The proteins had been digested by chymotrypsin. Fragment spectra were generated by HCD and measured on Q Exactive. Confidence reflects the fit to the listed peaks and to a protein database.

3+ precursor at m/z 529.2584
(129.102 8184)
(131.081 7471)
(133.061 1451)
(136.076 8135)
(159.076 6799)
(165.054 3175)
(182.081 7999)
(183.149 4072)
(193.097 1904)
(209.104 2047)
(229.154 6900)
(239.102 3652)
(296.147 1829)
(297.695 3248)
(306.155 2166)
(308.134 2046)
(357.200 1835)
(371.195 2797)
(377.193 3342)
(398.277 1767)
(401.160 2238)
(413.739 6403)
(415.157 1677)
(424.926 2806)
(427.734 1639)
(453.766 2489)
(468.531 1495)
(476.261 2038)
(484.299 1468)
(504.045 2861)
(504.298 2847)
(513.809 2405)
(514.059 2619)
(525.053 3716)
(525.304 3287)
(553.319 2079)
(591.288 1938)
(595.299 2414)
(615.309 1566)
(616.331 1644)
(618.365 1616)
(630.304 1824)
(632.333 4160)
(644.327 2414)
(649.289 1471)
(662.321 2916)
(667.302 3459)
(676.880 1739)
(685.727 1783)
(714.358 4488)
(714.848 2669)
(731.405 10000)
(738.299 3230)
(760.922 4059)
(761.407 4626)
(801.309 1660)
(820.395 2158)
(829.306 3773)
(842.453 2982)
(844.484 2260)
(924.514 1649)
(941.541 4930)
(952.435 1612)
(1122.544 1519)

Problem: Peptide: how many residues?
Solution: Peptide length = 16 residues.

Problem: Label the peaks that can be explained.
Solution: 131.081: a2+, 136.076: imm(Y), 159.076: b2+, 182.081: y1+, 239.102: y2+, 306.155: internal PAH, 377.193: internal PAHA, 476.261: internal PAHAV, 591.288: internal PAHAVD, 630.304: y12++, 649.289: y6-H2O+, 667.302: y6+, 820.395: b9+, 952.435: y9+, 1122.544: y11+

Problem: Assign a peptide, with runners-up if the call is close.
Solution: ASPAHAVDAVKNADGY, probability 99%

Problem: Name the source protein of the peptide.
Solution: Eukaryotic translation initiation factor 3 subunit B (EIF3B, P55884), residues 238 to 253.

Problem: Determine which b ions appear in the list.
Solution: b2 and b9.

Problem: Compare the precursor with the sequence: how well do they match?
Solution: Theoretical m/z 529.2584; mass error +0.1 ppm.